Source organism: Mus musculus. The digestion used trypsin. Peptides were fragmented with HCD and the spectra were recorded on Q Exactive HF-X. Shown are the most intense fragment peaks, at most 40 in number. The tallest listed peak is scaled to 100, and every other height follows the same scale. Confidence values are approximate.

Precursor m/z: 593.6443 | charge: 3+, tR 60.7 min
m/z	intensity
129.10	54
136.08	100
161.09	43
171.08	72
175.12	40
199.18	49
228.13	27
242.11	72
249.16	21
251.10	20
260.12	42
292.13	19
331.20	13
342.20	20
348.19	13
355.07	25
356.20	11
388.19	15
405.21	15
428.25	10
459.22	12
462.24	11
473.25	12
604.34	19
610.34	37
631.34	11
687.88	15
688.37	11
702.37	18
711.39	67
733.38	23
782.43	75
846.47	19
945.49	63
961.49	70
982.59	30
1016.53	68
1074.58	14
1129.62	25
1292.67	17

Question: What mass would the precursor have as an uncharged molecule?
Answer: From (m/z − 1.00728) × 3 we get 1777.911 Da.

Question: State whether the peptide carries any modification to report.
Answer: Negative.

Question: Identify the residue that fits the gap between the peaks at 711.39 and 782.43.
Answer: gap=71.04; residue=alanine (A); residue mass=71.04

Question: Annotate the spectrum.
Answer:
  136.08 imm. Y
  782.43 y7
  242.11 b3-H2O
  171.08 b2-H2O
  1016.53 y9
  711.39 y6
  945.49 y8
  161.09 a2
  260.12 b3
  175.12 y1
  610.34 y5
  228.13 int. VQ
  1129.62 y10
  292.13 int. QY
  1292.67 y11
  405.21 int. QYL
  348.19 int. YLA
  473.25 y8 2+
  356.20 y6 2+
  462.24 int. AVQY

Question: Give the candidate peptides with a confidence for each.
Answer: {"TSAVQYLAYATGQHLR": 0.99}
Further peaks fit a co-eluting peptide: ILDLETQLSR [z=2] - b3 342.20, y5 604.34, y6 733.38, y7 846.47, y8 961.49, y9 1074.58